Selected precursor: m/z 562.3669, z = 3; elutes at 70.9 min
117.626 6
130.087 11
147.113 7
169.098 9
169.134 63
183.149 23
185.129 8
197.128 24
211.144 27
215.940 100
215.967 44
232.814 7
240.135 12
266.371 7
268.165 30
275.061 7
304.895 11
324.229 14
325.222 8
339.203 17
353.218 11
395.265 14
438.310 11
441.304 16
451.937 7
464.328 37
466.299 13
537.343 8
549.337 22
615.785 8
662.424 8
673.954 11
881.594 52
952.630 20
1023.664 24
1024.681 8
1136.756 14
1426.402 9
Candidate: PVAAPILAAPAARLLLK
Confidence: 99%
Could also be: n/a
Formula: C80H141N21O18
Calculated monoisotopic mass: 1684.0763 Da
Explained intensity: 62%
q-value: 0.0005
From protein: Uncharacterized protein (HERILL_LOCUS5691, A0A7R8ULH2)
Protein's organism: Hermetia illucens
Matched peaks: 130.087 y1-NH3; 147.113 y1; 169.098 int AP; 169.134 a2; 183.149 int PI-CO; 185.129 int LA; 197.128 b2; 211.144 int PI; 240.135 int AAP; 268.165 b3; 324.229 int PIL; 339.203 b4; 353.218 int AAPI; 395.265 int APIL; 441.304 y8 2+; 466.299 int PILAA; 549.337 b6; 662.424 b7; 673.954 y13 2+; 881.594 y8; 952.630 y9; 1023.664 y10; 1136.756 y11

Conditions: organism=Hermetia illucens. Sample details: material: whole larvae; time: fifth-instar larvae, 24 h after challenge; treatment: untreated control; extract: 8 M urea lysate, ultrafiltration filtrate (peptides). No enzymatic digestion preceded the measurement of these peptides. Note that the data were acquired on Q Exactive HF-X with HCD fragmentation.